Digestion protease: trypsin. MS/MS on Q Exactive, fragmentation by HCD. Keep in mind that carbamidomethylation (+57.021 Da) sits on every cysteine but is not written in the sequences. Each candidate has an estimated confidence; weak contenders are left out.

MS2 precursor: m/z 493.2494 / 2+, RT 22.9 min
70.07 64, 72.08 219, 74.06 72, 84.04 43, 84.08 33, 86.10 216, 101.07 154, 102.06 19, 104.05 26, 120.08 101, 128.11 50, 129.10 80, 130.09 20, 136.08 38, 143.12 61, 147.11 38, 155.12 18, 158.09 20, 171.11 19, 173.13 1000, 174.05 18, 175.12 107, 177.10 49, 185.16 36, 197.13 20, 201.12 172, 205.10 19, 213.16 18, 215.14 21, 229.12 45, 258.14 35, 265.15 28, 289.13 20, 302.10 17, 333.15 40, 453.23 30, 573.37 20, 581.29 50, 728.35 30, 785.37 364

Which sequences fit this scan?
TVGFQFMR
Match confidence: almost certain, 99%
Other possibilities: n/a

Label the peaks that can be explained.
imm(V) 72.08, a(1) 74.06, imm(Q-NH3) 84.04, imm(Q) 101.07, imm(M) 104.05, imm(F) 120.08, y(1)-NH3 158.09, a(2) 173.13, y(1) 175.12, int(GF-CO) 177.10, b(2) 201.12, int(GF) 205.10, b(3) 258.14, y(2)-NH3 289.13, int(GFQ) 333.15, y(3) 453.23, y(4) 581.29, y(5) 728.35, y(6) 785.37

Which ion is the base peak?
The ion at m/z 173.13 is a(2), corresponding to the first 2 residues (TV), charge 1+, minus CO.

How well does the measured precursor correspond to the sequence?
Error in ppm: -0.9 (calculated m/z 493.2498).

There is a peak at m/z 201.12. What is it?
Peak at m/z 201.12, assigned b(2): the first 2 residues (TV), charge 1+.

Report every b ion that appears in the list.
b2 and b3.